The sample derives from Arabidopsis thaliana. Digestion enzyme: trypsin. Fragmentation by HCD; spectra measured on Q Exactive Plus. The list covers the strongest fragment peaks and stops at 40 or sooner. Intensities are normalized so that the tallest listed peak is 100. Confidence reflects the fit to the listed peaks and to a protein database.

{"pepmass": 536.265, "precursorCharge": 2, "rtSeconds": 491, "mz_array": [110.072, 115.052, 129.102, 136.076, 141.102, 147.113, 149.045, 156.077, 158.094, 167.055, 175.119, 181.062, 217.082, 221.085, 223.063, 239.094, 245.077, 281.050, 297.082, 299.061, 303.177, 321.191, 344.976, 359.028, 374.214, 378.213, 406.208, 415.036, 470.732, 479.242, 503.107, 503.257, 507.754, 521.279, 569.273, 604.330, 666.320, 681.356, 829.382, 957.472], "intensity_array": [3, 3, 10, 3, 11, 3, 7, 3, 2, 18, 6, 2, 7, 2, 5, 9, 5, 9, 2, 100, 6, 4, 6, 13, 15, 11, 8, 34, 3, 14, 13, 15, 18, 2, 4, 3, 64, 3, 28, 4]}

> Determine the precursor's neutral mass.
Taking the proton mass 1.00728 off the m/z and then multiplying by 2 gives 1070.515 Da.

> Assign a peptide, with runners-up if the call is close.
K[+114.0429]YYEAGAR (secure, 99%)

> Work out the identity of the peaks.
175.119 y1, 303.177 y3, 374.214 y4, 503.257 y5, 666.320 y6, 829.382 y7, 406.208 b2, 569.273 b3, 158.094 y1-NH3, 378.213 a2, 136.076 Imm-Y

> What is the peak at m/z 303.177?
m/z 303.177 is due to y3, that is, the last 3 residues (GAR), charge 1+.